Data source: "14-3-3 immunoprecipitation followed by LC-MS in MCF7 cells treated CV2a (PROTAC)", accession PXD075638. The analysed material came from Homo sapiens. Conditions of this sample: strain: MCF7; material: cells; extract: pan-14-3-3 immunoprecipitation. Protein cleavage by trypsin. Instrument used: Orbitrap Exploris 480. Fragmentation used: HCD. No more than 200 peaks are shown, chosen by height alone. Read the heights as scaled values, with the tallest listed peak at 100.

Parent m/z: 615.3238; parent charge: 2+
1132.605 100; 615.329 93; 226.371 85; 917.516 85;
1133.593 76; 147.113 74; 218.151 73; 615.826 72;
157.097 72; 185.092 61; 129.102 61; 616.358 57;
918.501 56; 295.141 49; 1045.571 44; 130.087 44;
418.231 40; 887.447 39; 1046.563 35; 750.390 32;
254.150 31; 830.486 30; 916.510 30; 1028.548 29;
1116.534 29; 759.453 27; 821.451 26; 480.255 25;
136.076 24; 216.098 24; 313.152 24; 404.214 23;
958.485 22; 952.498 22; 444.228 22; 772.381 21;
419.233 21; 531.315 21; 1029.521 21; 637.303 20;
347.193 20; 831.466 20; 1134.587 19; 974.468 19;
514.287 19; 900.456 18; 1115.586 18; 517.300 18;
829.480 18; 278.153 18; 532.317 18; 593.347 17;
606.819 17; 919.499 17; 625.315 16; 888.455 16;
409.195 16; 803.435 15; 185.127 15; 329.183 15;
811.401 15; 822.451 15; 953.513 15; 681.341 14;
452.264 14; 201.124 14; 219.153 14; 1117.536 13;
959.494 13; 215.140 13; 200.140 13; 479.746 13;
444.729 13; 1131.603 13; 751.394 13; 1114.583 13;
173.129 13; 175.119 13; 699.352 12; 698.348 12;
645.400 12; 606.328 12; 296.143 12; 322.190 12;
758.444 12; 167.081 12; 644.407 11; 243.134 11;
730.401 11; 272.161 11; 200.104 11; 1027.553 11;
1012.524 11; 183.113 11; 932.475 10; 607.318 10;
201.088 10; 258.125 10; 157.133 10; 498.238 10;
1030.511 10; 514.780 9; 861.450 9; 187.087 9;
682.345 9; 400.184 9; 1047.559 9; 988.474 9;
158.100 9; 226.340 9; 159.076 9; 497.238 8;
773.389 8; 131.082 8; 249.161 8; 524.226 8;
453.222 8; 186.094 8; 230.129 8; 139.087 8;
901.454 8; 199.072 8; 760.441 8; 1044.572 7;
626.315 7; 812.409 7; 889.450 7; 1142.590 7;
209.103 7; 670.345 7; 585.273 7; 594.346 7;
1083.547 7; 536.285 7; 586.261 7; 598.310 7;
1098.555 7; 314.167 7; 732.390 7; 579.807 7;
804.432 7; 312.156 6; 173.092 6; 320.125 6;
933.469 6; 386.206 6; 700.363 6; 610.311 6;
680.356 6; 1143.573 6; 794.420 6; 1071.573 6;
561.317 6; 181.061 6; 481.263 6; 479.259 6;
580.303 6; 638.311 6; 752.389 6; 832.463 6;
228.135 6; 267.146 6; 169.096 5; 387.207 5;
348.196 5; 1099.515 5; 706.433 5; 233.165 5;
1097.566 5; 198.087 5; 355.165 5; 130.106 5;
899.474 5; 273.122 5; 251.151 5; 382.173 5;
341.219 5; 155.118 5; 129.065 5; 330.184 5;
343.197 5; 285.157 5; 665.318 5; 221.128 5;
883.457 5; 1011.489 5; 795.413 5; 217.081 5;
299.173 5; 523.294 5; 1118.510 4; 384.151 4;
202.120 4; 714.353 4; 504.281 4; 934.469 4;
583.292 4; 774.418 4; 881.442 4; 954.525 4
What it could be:
- ASLAHLLDMMK, confident, 99%
Calculated monoisotopic mass: 1228.6308 Da
Bonds covered: 10 of 10
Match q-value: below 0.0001
Taxon: Homo sapiens
Residues the ladder does not order: none
Peak labels: 147.113: y_1, 278.153: y_2, 409.195: y_3, 524.226: y_4, 637.303: y_5, 750.390: y_6, 887.447: y_7, 444.228: y_7^2, 958.485: y_8, 479.746: y_8^2, 1071.573: y_9, 536.285: y_9^2, 579.807: y_10^2, 159.076: b_2, 272.161: b_3, 343.197: b_4, 480.255: b_5, 593.347: b_6, 821.451: b_8, 952.498: b_9, 129.102: y_1-H2O, 130.087: y_1-NH3, 254.150: b_3-H2O, 803.435: b_8-H2O, 131.082: a_2, 452.264: a_5, 322.190: internal LAH, 479.259: internal HLLD, 130.106: y_1-H2O 13C, 444.729: y_7^2 13C, 481.263: b_5 13C, 580.303: y_10^2 13C, 594.346: b_6 13C, 638.311: y_5 13C, 751.394: y_6 13C, 804.432: b_8-H2O 13C, 822.451: b_8 13C, 888.455: y_7 13C, 959.494: y_8 13C